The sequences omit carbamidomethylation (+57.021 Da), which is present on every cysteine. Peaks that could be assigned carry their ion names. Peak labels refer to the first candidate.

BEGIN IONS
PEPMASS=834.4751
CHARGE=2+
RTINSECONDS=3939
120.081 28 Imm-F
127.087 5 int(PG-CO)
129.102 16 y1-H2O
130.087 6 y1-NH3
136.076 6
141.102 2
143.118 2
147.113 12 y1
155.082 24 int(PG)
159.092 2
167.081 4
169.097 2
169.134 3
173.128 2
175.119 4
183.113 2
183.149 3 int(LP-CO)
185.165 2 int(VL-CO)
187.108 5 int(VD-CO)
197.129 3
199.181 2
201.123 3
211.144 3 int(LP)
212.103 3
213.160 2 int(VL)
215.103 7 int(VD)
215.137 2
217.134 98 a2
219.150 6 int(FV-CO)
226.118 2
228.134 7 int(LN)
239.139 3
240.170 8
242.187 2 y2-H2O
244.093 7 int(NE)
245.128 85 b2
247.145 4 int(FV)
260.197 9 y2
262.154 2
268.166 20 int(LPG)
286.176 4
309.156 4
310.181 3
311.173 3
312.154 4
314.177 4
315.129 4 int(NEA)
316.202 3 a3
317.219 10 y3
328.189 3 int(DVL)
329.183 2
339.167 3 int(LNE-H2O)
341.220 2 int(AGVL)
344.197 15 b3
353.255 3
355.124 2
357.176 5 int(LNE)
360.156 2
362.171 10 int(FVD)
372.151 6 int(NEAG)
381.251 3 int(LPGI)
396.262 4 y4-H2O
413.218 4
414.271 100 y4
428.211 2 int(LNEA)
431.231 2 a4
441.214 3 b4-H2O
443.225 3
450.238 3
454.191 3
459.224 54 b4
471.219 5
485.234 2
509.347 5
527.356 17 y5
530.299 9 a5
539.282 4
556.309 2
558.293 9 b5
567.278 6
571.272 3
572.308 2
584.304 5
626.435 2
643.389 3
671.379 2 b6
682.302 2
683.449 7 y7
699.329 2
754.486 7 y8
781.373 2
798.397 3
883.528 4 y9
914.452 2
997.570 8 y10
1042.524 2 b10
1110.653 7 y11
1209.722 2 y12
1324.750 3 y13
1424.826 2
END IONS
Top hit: PFVDVLNEAGVLPGIK
Assignment confidence: almost certain, 99%
Other possibilities: none found
Molecular formula: C78H126N18O22
Precursor mass error: +3.7 ppm
Share of listed intensity explained: 81%
Bonds covered: 14 of 15
Precursor neutral mass: 1666.936 Da
Stretches of unproven order: P1-F2

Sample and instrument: The digestion used trypsin. The experiment used HCD for fragmentation.